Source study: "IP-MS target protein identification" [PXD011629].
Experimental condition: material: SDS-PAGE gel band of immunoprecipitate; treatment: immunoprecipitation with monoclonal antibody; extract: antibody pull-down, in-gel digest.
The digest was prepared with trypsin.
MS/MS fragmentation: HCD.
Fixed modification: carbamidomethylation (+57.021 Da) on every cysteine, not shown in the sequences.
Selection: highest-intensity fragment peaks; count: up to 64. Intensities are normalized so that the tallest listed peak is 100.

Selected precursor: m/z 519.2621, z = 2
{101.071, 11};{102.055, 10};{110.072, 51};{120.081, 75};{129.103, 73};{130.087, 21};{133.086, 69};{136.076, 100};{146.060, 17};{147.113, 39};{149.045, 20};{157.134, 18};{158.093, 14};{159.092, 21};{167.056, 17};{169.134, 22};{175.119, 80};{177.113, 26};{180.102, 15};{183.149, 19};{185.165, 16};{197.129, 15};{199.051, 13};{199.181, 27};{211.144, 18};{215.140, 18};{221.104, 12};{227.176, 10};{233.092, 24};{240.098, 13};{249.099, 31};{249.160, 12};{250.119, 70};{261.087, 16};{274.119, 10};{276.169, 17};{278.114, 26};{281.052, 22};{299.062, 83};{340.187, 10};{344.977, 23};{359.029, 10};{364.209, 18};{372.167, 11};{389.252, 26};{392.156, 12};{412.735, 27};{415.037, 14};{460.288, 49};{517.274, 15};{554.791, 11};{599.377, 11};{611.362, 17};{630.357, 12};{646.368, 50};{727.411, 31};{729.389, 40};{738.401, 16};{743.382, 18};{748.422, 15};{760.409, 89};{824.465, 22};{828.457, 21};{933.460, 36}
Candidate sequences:
1) NYNWAITR (99%)
Molecular formula: C47H68N14O13; Explained intensity: 34%; Cleavages seen: 6 of 7; Protein: Small ribosomal subunit protein mS26 (MRPS26, Q9BYN8); Location: 186-193; Protein's organism: Homo sapiens; Neutral mass: 1036.510 Da
Fragment assignments: Imm-Y = 136.076, y1-NH3 = 158.093, Imm-W = 159.092, y1 = 175.119, a2 = 250.119, b2-NH3 = 261.087, y2 = 276.169, b2 = 278.114, internal NWA = 372.167, y3 = 389.252, b3 = 392.156, y4 = 460.288, y5 = 646.368, y6-NH3 = 743.382, y6 = 760.409